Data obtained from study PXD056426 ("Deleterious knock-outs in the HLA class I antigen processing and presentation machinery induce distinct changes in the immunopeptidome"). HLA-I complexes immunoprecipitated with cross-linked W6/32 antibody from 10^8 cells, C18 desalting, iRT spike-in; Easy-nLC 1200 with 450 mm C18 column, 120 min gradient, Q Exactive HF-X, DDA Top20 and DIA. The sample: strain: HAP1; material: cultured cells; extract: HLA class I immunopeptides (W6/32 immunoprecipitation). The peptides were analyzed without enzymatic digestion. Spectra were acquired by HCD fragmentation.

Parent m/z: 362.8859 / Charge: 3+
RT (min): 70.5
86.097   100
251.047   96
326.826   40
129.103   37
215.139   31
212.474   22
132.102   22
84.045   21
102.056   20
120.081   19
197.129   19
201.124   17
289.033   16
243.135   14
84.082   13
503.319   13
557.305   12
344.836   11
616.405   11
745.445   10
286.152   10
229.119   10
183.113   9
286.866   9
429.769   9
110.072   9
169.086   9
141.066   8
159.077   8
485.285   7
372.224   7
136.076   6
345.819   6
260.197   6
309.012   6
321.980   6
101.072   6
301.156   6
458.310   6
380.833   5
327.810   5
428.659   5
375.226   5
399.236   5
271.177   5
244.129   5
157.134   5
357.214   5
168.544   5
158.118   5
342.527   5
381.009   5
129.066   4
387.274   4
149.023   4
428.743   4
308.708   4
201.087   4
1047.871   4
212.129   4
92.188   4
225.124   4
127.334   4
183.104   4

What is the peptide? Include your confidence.
VELEIKDKL, confident

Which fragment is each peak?
84.05 imm(E-H2O), 84.08 imm(K-NH3), 86.10 imm(L/I), 102.06 imm(E), 132.10 y1, 201.12 a2, 229.12 b2, 260.20 y2, 308.71 y5++, 357.21 parent-NH3+++, 372.22 internal-KDK, 375.23 y3, 429.77 y7++, 485.29 y8-H2O++, 503.32 y4, 616.41 y5, 745.45 y6